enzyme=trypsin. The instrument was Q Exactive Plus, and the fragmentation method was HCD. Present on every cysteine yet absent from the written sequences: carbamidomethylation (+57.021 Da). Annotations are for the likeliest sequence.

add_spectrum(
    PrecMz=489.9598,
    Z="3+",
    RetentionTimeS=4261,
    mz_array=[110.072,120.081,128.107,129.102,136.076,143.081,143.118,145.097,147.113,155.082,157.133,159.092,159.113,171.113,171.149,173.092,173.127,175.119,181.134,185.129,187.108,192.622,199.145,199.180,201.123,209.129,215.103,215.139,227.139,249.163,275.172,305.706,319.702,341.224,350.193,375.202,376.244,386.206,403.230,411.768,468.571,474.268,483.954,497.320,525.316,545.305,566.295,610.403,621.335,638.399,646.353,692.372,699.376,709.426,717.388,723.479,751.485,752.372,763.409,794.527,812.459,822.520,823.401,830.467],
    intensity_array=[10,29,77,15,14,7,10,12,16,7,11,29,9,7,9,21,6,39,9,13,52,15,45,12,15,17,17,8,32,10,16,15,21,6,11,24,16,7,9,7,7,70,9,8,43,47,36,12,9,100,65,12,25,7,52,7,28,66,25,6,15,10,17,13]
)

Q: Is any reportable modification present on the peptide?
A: The answer is no.

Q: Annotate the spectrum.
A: y1 at 175.119, y3 at 375.202, y4 at 474.268, y5 at 545.305, y6 at 646.353, y7 at 717.388, y8 at 830.467, b5 at 525.316, b6 at 638.399, b6(2+) at 319.702, b7 at 751.485, b7(2+) at 376.244, b8 at 822.520, b8(2+) at 411.768, y7-H2O at 699.376, y7-H2O(2+) at 350.193, y8-H2O at 812.459, a5 at 497.320, a6 at 610.403, a8 at 794.527, p-H2O(3+) at 483.954, internal AV-CO at 143.118, internal AT-CO at 145.097, internal AT-H2O at 155.082, internal IA-CO at 157.133, internal AV at 171.113, internal AT at 173.092, internal IA at 185.129

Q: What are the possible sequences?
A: GRTPILIATAVAER
Estimated probability: 99%

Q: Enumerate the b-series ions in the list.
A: b5, b6, b7 and b8.